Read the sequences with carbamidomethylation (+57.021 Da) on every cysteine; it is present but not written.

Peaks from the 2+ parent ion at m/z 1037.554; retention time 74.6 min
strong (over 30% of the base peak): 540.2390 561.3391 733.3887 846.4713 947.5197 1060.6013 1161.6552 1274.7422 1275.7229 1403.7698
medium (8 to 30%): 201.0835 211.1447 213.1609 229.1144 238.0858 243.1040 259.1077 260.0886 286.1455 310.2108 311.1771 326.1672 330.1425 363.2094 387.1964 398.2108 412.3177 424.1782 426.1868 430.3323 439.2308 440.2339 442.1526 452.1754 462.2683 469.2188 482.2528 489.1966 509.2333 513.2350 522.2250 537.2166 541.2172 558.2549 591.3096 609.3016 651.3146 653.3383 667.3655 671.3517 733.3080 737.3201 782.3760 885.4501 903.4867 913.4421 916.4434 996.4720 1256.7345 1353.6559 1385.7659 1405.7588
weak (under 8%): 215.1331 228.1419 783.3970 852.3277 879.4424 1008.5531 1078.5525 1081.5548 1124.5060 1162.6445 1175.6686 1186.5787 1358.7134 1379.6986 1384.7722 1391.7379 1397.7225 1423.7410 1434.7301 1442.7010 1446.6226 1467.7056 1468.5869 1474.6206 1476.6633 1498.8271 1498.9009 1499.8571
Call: EVSGNALELTLTLGDVVSTR
Match probability: 0.99
Theoretical neutral mass: 2073.0954 Da; Bond coverage: 10 of 19; Neutral mass: 2073.093 Da; Residues the ladder does not order: E1-A6, G14-D15, V17-R20
Assignments:
* 330.14 = internal-SGNA
* 462.27 = y_4+
* 540.24 = b_6-H2O+
* 558.25 = b_6+
* 561.34 = y_5+
* 733.39 = y_7+
* 782.38 = b_8-H2O+
* 846.47 = y_8+
* 947.52 = y_9+
* 1060.60 = y_10+
* 1161.66 = y_11+
* 1256.73 = y_12-H2O+
* 1274.74 = y_12+
* 1385.77 = y_13-H2O+
* 1403.77 = y_13+
* 1499.86 = y_14-NH3+

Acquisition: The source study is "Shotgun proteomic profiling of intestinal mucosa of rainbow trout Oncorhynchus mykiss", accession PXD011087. Source species: Oncorhynchus mykiss. Sample conditions: material: posterior intestinal mucosa; treatment: Yersinia ruckeri biotype 2 (A7959-11) bath exposure; time: 3 days post exposure; extract: FASP tryptic digest. Peptides were generated by digestion with trypsin. Recorded on TripleTOF 5600.